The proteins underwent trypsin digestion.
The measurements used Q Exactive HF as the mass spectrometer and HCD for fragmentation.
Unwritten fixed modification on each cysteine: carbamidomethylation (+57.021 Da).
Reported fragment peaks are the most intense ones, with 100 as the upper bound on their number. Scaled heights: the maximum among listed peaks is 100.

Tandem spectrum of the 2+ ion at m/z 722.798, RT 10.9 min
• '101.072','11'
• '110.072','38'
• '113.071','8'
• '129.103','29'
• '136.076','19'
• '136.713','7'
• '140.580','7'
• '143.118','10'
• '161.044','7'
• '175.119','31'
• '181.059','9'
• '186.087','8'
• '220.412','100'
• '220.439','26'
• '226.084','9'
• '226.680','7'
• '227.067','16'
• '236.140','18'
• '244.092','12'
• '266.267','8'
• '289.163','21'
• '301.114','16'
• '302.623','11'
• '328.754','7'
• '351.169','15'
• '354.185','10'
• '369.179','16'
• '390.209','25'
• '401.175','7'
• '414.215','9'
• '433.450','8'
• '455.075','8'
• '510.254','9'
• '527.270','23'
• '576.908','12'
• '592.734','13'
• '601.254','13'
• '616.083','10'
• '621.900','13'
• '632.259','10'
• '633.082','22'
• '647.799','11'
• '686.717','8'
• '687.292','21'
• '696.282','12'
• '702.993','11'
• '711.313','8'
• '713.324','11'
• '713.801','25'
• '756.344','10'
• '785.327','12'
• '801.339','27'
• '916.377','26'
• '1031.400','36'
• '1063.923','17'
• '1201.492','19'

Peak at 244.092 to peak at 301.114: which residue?
The difference is 57.022, which corresponds to glycine (G), residue mass 57.021.

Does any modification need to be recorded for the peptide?
Nope.

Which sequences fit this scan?
QDGLDDNCHTNR
Confidence: 0.99

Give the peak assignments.
110.072: imm H
1031.400: y8
175.119: y1
801.339: y6
916.377: y7
390.209: y3
713.801: prec-H2O^2
527.270: y4
289.163: y2
687.292: y5
1201.492: y10
301.114: b3
227.067: b2-NH3
592.734: y10-NH3^2
601.254: y10^2
244.092: b2
101.072: a1
226.084: b2-H2O
401.175: y6^2